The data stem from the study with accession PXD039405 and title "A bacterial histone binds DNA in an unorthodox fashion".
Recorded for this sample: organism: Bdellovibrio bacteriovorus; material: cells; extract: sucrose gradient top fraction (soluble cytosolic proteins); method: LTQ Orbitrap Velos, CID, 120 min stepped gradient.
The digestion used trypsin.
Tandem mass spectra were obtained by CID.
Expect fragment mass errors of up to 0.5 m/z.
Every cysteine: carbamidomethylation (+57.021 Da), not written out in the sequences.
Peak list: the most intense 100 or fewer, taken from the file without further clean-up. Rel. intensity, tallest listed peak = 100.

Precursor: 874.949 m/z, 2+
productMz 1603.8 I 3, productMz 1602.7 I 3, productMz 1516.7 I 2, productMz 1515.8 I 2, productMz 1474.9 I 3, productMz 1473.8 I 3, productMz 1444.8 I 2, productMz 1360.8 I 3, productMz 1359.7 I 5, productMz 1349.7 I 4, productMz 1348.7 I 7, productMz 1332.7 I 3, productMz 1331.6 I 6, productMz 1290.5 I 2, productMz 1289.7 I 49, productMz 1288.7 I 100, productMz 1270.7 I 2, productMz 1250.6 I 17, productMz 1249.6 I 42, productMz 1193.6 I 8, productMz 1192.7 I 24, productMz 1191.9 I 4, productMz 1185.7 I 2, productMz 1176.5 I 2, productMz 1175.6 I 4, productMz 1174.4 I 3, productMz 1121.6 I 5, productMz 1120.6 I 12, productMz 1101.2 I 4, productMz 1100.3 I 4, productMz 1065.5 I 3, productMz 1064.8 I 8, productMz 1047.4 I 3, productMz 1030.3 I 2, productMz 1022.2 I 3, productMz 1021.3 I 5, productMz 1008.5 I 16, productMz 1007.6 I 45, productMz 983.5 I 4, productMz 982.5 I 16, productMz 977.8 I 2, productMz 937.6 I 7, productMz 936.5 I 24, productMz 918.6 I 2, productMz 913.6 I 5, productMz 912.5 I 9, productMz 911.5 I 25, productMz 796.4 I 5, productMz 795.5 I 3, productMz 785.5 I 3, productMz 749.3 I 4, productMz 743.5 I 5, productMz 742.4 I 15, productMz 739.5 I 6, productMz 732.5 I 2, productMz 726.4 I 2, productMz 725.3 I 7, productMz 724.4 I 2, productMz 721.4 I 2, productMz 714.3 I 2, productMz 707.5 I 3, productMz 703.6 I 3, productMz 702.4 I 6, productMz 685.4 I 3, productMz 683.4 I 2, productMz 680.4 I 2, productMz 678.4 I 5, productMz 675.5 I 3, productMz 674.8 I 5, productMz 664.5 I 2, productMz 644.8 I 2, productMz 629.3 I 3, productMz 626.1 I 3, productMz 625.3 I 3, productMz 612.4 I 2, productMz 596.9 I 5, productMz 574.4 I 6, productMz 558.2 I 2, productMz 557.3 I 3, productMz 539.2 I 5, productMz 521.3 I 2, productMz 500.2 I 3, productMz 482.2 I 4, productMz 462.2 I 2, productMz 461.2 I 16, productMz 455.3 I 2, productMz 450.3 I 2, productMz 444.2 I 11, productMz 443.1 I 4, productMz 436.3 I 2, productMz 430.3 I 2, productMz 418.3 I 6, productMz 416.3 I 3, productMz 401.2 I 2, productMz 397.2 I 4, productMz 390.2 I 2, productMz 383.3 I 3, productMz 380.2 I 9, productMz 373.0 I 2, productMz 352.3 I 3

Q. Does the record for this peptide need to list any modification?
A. Yes, the following: oxidation on M3.

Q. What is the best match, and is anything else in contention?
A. AGM(ox)NAPAIAAYQGVLASK
Confidence: near certain, 99%
Runners-up: none

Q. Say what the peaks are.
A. 418.3 is y4, 574.4 is y6, 702.4 is y7, 936.5 is y9, 1007.6 is y10, 1120.6 is y11, 1288.7 is y13, 1359.7 is y14, 680.4 is y14^2, 1473.8 is y15, 461.2 is b5, 629.3 is b7, 742.4 is b8, 1047.4 is b11, 1175.6 is b12, 1331.6 is b14, 1444.8 is b15, 1515.8 is b16, 401.2 is y4-NH3, 685.4 is y7-NH3, 1270.7 is y13-H2O, 443.1 is b5-H2O, 444.2 is b5-NH3, 612.4 is b7-NH3, 724.4 is b8-H2O, 725.3 is b8-NH3, 795.5 is b9-H2O, 796.4 is b9-NH3, 462.2 is b5 isotope, 703.6 is y7 isotope, 726.4 is b8-NH3 isotope, 743.5 is b8 isotope, 937.6 is y9 isotope, 1008.5 is y10 isotope, 1121.6 is y11 isotope, 1176.5 is b12 isotope, 1289.7 is y13 isotope, 1332.7 is b14 isotope, 1360.8 is y14 isotope, 1474.9 is y15 isotope, 1516.7 is b16 isotope

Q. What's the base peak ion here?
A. m/z 1288.7 is assigned as y13, that is, the last 13 residues (PAIAAYQGVLASK), charge 1+.

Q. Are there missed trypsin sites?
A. No missed cleavages.

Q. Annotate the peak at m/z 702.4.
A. The signal at m/z 702.4 corresponds to y7, namely the last 7 residues (QGVLASK), charge 1+.